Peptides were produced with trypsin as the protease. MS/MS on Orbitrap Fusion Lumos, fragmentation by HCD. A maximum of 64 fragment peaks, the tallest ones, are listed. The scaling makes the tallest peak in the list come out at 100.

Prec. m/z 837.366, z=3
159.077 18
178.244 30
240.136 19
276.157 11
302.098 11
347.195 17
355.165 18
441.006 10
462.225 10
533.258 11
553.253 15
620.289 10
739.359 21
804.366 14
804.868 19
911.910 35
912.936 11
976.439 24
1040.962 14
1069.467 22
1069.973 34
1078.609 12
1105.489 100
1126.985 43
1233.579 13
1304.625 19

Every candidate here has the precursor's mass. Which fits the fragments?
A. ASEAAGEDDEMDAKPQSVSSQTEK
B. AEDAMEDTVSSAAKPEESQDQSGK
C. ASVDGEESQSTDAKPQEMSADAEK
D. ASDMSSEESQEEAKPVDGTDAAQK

Candidate C. Ion types: b and y; matched: 3 for A, 0 for B, 16 for C and 1 for D.

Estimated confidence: 0.99
Peaks accounted for:
- 1105.489: y10
- 1126.985: y21²⁺
- 911.910: y17²⁺
- 1069.973: y20²⁺ 13C
- 976.439: y18²⁺
- 1069.467: y20²⁺
- 240.136: b3-H2O
- 804.868: y15²⁺ 13C
- 1304.625: y12
- 355.165: b4-H2O
- 159.077: b2
- 347.195: y3
- 553.253: y10²⁺
- 1040.962: y19²⁺
- 804.366: y15²⁺
- 1233.579: y11
- 276.157: y2
- 533.258: y5
- 302.098: internal-DGE
- 462.225: y4
- 620.289: y6